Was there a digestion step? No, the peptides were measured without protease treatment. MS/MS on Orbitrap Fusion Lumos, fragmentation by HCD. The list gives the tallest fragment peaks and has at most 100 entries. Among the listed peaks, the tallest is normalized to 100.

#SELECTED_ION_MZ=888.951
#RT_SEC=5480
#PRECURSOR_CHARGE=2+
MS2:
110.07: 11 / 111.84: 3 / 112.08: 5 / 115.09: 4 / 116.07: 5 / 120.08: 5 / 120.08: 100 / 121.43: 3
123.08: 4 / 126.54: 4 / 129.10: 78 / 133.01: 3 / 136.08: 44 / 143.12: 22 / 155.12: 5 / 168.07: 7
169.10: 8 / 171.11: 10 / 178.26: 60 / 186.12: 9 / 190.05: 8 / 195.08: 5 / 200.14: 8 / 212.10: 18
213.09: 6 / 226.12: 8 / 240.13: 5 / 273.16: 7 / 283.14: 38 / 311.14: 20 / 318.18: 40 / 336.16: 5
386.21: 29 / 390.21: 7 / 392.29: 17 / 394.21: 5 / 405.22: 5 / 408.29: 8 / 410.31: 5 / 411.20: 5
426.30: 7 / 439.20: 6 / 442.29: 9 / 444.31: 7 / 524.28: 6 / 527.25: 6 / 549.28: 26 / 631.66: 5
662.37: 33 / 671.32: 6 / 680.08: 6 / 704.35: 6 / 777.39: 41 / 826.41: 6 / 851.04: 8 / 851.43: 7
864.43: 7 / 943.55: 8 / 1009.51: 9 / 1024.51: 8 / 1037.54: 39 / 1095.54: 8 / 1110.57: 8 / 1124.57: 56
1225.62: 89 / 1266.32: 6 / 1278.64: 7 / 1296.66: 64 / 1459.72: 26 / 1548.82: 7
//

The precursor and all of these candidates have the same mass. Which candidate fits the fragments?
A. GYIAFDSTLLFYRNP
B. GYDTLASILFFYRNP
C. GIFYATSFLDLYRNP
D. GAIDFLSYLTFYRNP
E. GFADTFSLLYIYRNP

The peptide is GIFYATSFLDLYRNP (C).

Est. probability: 0.99
Peaks accounted for:
y1 116.07
Imm-F 120.08
Imm-Y 136.08
a2 143.12
b2 171.11
y2-H2O 212.10
y2-NH3 213.09
FY-CO internal 283.14
FY internal 311.14
b3 318.18
YAT internal 336.16
y3 386.21
y4 549.28
y5 662.37
y6 777.39
y14-H2O^2 851.43
y8 1037.54
y9 1124.57
y10 1225.62
y11-H2O 1278.64
y11 1296.66
y12 1459.72